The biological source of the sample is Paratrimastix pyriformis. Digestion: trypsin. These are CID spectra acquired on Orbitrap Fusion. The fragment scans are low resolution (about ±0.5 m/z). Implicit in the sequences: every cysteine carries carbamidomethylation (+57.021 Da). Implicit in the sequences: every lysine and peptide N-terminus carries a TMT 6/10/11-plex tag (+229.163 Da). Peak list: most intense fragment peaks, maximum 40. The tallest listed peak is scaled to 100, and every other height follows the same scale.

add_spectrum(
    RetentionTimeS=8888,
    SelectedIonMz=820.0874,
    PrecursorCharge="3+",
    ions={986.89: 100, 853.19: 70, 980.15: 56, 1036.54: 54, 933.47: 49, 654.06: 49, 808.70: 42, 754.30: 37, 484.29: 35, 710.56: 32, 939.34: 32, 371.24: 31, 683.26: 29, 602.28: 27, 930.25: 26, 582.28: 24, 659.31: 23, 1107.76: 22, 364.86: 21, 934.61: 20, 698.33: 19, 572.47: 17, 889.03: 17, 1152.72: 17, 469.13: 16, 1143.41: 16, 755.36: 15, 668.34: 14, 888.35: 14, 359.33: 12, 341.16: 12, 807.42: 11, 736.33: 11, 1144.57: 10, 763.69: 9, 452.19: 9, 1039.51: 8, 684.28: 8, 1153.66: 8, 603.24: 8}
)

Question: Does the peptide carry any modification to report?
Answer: Modifications to report: none.

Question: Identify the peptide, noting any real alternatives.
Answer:
- EPGSFGEPLYLDVAATIQNAH: 0.99

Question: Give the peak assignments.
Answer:
341.16: y(3) +NAH
469.13: y(4) +Q
582.28: y(5) +I
683.26: y(6) +T
754.30: y(7) +A
1039.51: y(10) +DVA
763.69: y(14)++
933.47: b(7)
654.06: b(10)++ +PLY
710.56: b(11)++ +L
853.19: b(14)++ +DVA
888.35: b(15)++ +A
939.34: b(16)++ +T
452.19: y(4)-NH3
736.33: y(7)-H2O
807.42: y(8)-H2O
1107.76: b(19)-H2O++
930.25: y(17)++ or b(16)-H2O++
684.28: y(6) 13C
755.36: y(7) 13C
934.61: b(7) 13C

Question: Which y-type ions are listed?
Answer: y3, y4, y5, y6, y7, y10 and y14.

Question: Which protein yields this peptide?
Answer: pyruvate dehydrogenase (NADP(+)) (B0F472), residues 331 to 351 (shared; other genes: 1).

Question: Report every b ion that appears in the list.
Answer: b7, b10, b11, b14, b15 and b16.